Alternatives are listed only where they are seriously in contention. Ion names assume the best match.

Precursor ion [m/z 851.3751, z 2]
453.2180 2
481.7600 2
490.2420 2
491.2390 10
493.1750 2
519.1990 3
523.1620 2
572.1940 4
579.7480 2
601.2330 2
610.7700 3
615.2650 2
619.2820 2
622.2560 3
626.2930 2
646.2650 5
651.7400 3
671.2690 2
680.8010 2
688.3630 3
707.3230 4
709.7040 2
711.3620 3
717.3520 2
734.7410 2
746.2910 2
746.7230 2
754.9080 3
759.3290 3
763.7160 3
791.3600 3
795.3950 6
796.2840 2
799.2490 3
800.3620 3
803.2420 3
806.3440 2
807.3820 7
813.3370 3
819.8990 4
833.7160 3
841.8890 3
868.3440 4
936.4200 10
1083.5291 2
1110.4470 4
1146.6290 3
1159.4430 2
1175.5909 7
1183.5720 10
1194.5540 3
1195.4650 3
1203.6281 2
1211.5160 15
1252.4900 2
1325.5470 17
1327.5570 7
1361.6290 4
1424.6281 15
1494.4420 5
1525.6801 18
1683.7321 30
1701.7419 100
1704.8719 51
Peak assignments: 491.2390: y5; 807.3820: y8 +SQT; 936.4200: y9 +E; 1325.5470: y12 +NQM[+15.9949]; 1424.6281: y13 +V; 619.2820: b5; 1110.4470: b9; 1701.7419: precursor
Ranking:
1) SW[+3.9949]VNQM[+15.9949]ESQTGEASK, 90%
Backbone bonds with an ion: 7 of 14
Protein match: Ras GTPase-activating-like protein IQGAP1 (IQGAP1, P46940)
Organism: Homo sapiens
Order taken from the database: S1-W2, N4-Q5, S8-Q9, G11-K15

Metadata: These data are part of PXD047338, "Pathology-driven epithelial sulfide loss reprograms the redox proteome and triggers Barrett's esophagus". Biological source: Homo sapiens. Conditions of this sample: material: esophageal biopsy. The digestion used trypsin. MS instrument: timsTOF Pro 2.